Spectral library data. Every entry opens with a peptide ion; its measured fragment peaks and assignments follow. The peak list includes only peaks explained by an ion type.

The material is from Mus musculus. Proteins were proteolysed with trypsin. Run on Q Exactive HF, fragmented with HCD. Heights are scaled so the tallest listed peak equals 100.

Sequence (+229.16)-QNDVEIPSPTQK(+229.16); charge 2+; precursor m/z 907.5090
* 230.1704/83 = whole tag
* 329.1453/4 = int NDV
* 330.2334/15 = a1
* 358.2285/24 = b1
* 376.2754/30 = y1
* 444.2764/4 = a2
* 458.1879/4 = int NDVE
* 472.2718/9 = b2
* 487.3083/5 = y2-NH3
* 504.3345/14 = y2
* 570.2715/5 = b3-NH3
* 587.2990/100 = b3
* 605.3823/6 = y3
* 658.3728/5 = a4
* 684.4251/3 = y4-H2O
* 686.3673/29 = b4
* 702.4352/51 = y4
* 787.4152/19 = a5
* 789.4670/10 = y5
* 798.3832/7 = b5-NH3
* 815.4100/100 = b5
* 868.5092/5 = y6-H2O
* 886.5201/63 = y6
* 900.4998/10 = a6
* 928.4942/25 = b6
* 999.6055/7 = y7
* 1112.5786/3 = b8
Estimated probability: 99%

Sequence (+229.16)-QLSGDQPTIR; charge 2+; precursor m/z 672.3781
* 158.0925/18 = y1-NH3
* 175.1191/69 = y1
* 230.1705/100 = whole tag
* 271.1765/15 = y2-NH3
* 288.2033/10 = y2
* 330.2335/36 = a1
* 358.2284/63 = b1
* 469.2772/25 = y4-NH3
* 471.3129/28 = b2
* 486.3036/25 = y4
* 558.3449/18 = b3
* 596.3518/30 = y5-H2O
* 597.3346/25 = y5-NH3
* 614.3624/93 = y5
* 730.3939/85 = b5
* 830.4572/10 = a6
* 858.4526/40 = b6
* 873.4438/11 = y8
* 986.5267/17 = y9
Estimated probability: 99%

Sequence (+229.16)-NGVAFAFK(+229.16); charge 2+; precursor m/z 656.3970
* 120.0810/16 = imm F
* 230.1703/100 = whole tag
* 344.2130/12 = b1
* 376.2753/42 = y1
* 401.2350/18 = b2
* 472.3076/14 = a3
* 500.3026/17 = b3
* 523.3444/4 = y2
* 571.3396/12 = b4
* 594.3810/4 = y3
* 718.4066/4 = b5
* 812.4861/4 = y5
* 968.5730/4 = y7
Estimated probability: 99%

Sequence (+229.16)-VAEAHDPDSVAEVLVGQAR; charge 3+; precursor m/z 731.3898
* 175.1189/44 = y1
* 213.0872/27 = int DP
* 213.1596/9 = int VL
* 230.1703/88 = whole tag
* 253.0932/26 = int HD
* 282.1085/29 = int PDS-H2O
* 300.1190/32 = int PDS
* 329.2383/33 = b1
* 400.2760/26 = b2
* 413.2393/10 = int AEVL
* 426.7247/25 = b6++
* 501.3226/12 = a3
* 529.3183/89 = b3
* 530.3038/14 = y5
* 572.3604/12 = a4
* 600.3552/100 = b4
* 643.3887/25 = y6
* 742.4557/35 = y7
* 852.4412/52 = b6
* 871.4999/26 = y8
* 942.5361/48 = y9
* 1041.6071/10 = y10
* 1128.6344/14 = y11
* 1340.7137/15 = y13
Estimated probability: 99%

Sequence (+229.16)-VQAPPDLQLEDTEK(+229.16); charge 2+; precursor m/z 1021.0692
* 230.1703/100 = whole tag
* 301.2436/26 = a1
* 310.1397/12 = int PPD
* 329.2381/41 = b1
* 376.2753/23 = y1
* 423.2230/9 = int PPDL
* 429.3019/10 = a2
* 457.2969/70 = b2
* 500.3396/20 = a3
* 505.3184/4 = y2
* 528.3342/38 = b3
* 551.2824/9 = int PPDLQ
* 606.3661/29 = y3
* 721.3927/4 = y4
* 837.4664/11 = b6
* 850.4343/11 = y5
* 950.5507/4 = b7
* 963.5177/11 = y6
* 1319.6860/3 = y9
* 1513.7913/10 = y11
Estimated probability: 99%